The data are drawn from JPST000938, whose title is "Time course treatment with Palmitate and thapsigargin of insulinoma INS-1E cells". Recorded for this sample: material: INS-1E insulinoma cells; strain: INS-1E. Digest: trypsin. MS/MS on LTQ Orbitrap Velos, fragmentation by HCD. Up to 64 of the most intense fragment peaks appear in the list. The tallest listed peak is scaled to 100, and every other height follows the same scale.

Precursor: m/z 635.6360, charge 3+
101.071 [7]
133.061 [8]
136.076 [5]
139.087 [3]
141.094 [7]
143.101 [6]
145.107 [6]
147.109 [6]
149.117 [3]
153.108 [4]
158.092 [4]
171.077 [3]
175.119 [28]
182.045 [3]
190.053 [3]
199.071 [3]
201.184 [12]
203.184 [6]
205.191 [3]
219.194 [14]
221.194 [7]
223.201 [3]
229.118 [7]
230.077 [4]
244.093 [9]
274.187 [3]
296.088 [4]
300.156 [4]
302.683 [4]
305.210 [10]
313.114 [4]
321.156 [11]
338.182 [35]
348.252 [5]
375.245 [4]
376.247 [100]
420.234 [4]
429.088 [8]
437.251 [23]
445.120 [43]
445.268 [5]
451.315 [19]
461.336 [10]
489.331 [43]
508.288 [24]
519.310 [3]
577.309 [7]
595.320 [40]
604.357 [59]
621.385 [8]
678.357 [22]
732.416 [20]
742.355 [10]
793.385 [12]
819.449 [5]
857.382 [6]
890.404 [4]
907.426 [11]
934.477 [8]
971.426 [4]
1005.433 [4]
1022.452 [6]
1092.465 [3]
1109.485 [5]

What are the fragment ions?
175.119 y1 | 338.182 y2 | 437.251 y3 | 508.288 y4 | 595.320 y5 | 742.355 y6 | 857.382 y7 | 971.426 y8 | 376.247 b1 | 489.331 b2 | 604.357 b3 | 732.416 b4 | 819.449 b5 | 934.477 b6 | 158.092 y1-NH3 | 321.156 y2-NH3 | 577.309 y5-H2O | 678.357 y6-CH4SO | 793.385 y7-CH4SO | 907.426 y8-CH4SO | 1022.452 y9-CH4SO | 1109.485 y10-CH4SO | 348.252 a1 | 461.336 a2 | 229.118 int LD | 230.077 int DN | 244.093 int DQ | 101.071 imm Q | 136.076 imm Y | 305.210 cleaved tag

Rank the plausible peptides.
[+304.2054]-ALDQSDNDM[+15.9949]SAVYR 0.99

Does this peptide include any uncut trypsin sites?
None were missed.